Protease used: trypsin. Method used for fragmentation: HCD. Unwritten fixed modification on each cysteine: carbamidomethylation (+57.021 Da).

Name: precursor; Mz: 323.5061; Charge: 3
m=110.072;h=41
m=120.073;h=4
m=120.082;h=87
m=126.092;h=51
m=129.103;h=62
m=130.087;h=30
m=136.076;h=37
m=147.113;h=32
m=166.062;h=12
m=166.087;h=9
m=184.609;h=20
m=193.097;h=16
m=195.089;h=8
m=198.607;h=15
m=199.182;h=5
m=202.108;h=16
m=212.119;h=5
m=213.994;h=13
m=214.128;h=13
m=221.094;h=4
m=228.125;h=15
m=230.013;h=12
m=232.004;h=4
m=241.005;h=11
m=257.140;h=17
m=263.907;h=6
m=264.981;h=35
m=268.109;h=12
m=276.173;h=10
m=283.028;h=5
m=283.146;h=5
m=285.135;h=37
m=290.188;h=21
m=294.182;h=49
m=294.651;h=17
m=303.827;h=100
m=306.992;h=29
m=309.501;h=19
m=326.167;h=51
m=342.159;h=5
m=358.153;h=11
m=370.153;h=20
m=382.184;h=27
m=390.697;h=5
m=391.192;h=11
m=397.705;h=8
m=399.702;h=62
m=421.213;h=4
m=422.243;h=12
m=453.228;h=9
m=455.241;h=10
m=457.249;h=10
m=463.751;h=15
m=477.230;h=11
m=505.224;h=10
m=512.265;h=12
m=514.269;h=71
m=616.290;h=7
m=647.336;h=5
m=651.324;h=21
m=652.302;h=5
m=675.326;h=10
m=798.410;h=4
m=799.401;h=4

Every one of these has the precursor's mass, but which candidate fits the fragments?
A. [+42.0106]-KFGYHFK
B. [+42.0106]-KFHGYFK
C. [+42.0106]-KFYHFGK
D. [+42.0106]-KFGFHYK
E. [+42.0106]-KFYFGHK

The answer is [+42.0106]-KFHGYFK, option B.

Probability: 98%
Assignments: 110.072: H immonium | 120.082: F immonium | 129.103: y1-H2O | 130.087: y1-NH3 | 136.076: Y immonium | 147.113: y1 | 193.097: int. GY-CO | 195.089: int. HG | 221.094: int. GY | 228.125: b3(2+) | 257.140: int. FH-CO | 276.173: y2-H2O | 285.135: int. FH | 290.188: a2 | 294.182: y2 | 326.167: y5(2+) | 342.159: int. FHG | 358.153: int. HGY | 391.192: y6-NH3(2+) | 399.702: y6(2+) | 455.241: b3 | 457.249: y3 | 505.224: int. FHGY | 512.265: b4 | 514.269: y4 | 647.336: a5 | 651.324: y5 | 675.326: b5